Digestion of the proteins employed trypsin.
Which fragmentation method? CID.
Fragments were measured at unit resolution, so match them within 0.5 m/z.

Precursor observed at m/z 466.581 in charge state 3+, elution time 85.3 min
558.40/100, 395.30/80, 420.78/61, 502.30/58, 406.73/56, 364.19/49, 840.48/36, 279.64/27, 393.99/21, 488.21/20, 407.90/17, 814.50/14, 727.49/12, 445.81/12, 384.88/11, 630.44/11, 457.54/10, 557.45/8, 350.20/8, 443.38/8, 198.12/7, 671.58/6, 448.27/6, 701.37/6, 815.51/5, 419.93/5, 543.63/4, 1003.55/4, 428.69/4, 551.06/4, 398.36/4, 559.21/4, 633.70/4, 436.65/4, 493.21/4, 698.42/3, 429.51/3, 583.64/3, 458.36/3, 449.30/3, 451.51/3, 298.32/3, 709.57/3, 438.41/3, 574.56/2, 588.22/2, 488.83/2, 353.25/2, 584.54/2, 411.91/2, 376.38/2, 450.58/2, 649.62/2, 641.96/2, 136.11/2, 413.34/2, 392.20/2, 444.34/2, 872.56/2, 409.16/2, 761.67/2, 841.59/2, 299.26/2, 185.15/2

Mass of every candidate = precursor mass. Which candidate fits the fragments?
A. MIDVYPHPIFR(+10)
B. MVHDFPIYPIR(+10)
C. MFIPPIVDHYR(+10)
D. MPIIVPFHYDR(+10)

B, MVHDFPIYPIR(+10).

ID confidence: 0.99
Identified fragments: 558.40: y4; 395.30: y3; 420.78: b7++; 502.30: b8++; 364.19: b6++; 840.48: b7; 279.64: y4++; 727.49: b6; 384.88: y6++; 630.44: b5; 350.20: b3-H2O; 671.58: y5; 1003.55: b8; 551.06: b9++; 559.21: y4 isotope; 298.32: y2; 136.11: immonium Y; 841.59: b7 isotope